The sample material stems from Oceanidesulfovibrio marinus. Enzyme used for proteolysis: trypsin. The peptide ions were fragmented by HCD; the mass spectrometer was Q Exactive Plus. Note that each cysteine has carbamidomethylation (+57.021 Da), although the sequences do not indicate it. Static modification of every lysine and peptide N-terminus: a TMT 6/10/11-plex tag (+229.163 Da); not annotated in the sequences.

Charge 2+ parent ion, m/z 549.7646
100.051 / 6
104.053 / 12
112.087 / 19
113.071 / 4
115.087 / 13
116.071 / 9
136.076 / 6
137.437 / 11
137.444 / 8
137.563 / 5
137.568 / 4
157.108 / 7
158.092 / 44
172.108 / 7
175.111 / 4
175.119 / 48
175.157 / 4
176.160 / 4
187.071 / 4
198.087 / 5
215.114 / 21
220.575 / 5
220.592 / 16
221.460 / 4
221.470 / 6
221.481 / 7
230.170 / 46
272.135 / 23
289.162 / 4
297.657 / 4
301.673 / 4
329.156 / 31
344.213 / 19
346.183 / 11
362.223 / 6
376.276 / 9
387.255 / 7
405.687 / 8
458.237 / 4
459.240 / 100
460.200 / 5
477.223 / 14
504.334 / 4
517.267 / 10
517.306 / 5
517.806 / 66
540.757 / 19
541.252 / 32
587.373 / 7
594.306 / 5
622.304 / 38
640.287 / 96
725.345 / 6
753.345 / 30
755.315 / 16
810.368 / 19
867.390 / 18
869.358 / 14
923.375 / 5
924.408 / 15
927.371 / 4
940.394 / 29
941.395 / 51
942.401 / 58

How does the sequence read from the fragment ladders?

Since the precursor at m/z 549.7646 has charge 2+, its neutral mass is 1097.515 Da.

y ions: C-terminus first, starting mass water plus a proton (19.018):
y1 175.119: +156.101 = R
y? 289.162: +114.043 = perhaps N, or G + G
y? 346.183: +57.021 = G
y? 477.223: +131.040 = M
y? 640.287: +163.064 = Y
y? 755.315: +115.028 = D
Whole peptide (MH+) minus the last y ion: 343.21 = N with the terminal +229.16

Beginning at a proton (1.007), read the b ions from the N-terminus:
b1 344.213: +343.206 = N with the terminal +229.16
b2 459.240: +115.027 = D
b3 622.304: +163.064 = Y
b4 753.345: +131.041 = M
b5 810.368: +57.023 = G
b6 867.390: +57.022 = G
b7 924.408: +57.018 = G
Subtracting water and the last b ion from MH+: 156.10 = R

The match is NDYMGGGR (calculated mass 1097.513 Da).

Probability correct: 0.99
Labelled peaks: {"104.05": "immonium M", "112.09": "immonium R-NH3", "136.08": "immonium Y", "157.11": "y1-H2O", "158.09": "y1-NH3", "175.12": "y1", "215.11": "y2-NH3", "230.17": "cleaved tag", "272.14": "y3-NH3", "289.16": "y3", "329.16": "y4-NH3", "344.21": "b1", "346.18": "y4", "459.24": "b2", "460.20": "y5-NH3", "477.22": "y5", "540.76": "parent-H2O(2+)", "541.25": "parent-NH3(2+)", "594.31": "a3", "622.30": "b3", "640.29": "y6", "725.35": "a4", "753.35": "b4", "755.32": "y7", "810.37": "b5", "867.39": "b6", "924.41": "b7"}